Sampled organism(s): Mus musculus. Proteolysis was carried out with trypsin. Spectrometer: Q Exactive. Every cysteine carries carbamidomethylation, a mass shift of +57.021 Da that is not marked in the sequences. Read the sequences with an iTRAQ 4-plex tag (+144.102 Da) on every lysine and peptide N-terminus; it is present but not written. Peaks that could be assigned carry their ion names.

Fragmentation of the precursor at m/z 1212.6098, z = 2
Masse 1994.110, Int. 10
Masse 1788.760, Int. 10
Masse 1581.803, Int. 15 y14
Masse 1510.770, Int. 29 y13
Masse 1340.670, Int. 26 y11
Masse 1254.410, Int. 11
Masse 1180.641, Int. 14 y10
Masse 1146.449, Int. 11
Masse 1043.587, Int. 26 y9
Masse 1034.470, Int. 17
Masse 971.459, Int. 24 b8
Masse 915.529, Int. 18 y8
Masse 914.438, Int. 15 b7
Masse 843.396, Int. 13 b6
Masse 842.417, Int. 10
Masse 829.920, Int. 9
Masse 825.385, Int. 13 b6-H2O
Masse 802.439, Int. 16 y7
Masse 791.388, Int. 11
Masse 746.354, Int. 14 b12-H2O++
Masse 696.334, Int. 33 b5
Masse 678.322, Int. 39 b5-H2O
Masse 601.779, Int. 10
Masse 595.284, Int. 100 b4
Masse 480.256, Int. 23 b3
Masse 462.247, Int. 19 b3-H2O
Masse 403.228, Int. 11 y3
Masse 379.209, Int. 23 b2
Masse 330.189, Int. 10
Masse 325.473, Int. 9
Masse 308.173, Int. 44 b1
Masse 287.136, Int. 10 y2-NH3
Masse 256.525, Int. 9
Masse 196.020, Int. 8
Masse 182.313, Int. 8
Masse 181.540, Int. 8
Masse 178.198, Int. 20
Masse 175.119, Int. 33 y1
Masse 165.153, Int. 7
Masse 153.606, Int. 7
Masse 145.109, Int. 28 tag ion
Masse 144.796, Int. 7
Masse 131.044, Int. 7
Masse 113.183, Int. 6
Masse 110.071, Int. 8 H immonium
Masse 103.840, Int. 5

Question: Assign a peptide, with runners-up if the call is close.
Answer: {"YATDTFAGLCHQLTNALVER": "very high"}

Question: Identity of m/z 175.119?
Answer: Peak m/z 175.119 -> y1: the last residue (R), charge 1+.

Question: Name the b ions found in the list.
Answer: b1, b2, b3, b4, b5, b6, b7 and b8.

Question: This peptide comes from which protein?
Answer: COP9 signalosome complex subunit 3 (Cops3, O88543), residues 95 to 114 (not unique: other genes encoding it, 1).